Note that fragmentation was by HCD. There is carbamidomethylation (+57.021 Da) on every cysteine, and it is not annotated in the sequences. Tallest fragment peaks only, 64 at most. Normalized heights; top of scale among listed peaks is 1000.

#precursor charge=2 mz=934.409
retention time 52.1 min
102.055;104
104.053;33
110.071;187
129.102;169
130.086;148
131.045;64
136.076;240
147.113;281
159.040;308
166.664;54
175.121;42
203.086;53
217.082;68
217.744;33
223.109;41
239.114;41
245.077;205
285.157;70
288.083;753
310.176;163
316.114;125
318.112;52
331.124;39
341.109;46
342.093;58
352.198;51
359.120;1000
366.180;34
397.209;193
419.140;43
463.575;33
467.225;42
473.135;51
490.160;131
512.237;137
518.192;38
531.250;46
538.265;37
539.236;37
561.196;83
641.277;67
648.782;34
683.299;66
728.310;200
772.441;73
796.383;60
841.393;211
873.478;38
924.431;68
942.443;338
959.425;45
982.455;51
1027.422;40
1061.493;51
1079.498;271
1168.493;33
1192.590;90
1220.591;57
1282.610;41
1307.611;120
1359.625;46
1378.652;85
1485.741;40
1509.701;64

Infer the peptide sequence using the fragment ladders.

For the precursor at m/z 934.409 in charge state 2+, the neutral mass is 1866.803 Da.

Here is the y series, read from the C-terminus and starting from water plus a proton (19.018):
y1 147.113: +128.095 = K
y2 310.176: +163.063 = Y
y3 397.209: +87.033 = S
y4 512.237: +115.028 = D
y5 641.277: +129.040 = E
y6 728.310: +87.033 = S
y7 841.393: +113.083 = L/I
y8 942.443: +101.050 = T
y9 1079.498: +137.055 = H
y10 1192.590: +113.092 = L/I
y11 1307.611: +115.021 = D
y12 1378.652: +71.041 = A
y13 1509.701: +131.049 = M
From the last y ion to the whole peptide (MH+): 358.11 = a gap (residues unknown)

Beginning at a proton (1.007), read the b ions from the N-terminus:
b1 159.040: +158.033 = D with the terminal +43.01
b2 288.083: +129.043 = E
b3 359.120: +71.037 = A
b4 490.160: +131.040 = M
b5 561.196: +71.036 = A
b? 1027.422: +466.226 = a gap (residues unknown)

The match is the peptide [+43.0058]-DEAMADLHTLSEDSYK. Its calculated mass is 1866.794 Da. Caveat: nothing in these steps tells L from I.

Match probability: 0.99
Annotation:
immonium E 102.055
immonium M 104.053
immonium H 110.071
y1-H2O 129.102
y1-NH3 130.086
a1 131.045
immonium Y 136.076
y1 147.113
b1 159.040
internal AM 203.086
internal SE 217.082
internal HT 239.114
internal ED 245.077
b2 288.083
y2 310.176
internal MAD 318.112
a3 331.124
b3-H2O 341.109
internal LHT 352.198
b3 359.120
internal DLH 366.180
y3 397.209
internal SEDS 419.140
internal DLHT 467.225
b4 490.160
y4 512.237
y9-H2O^2 531.250
b5 561.196
y5 641.277
y6 728.310
y7 841.393
y8-H2O 924.431
y8 942.443
b9 1027.422
y9-H2O 1061.493
y9 1079.498
y10 1192.590
y11 1307.611
y12 1378.652
y13 1509.701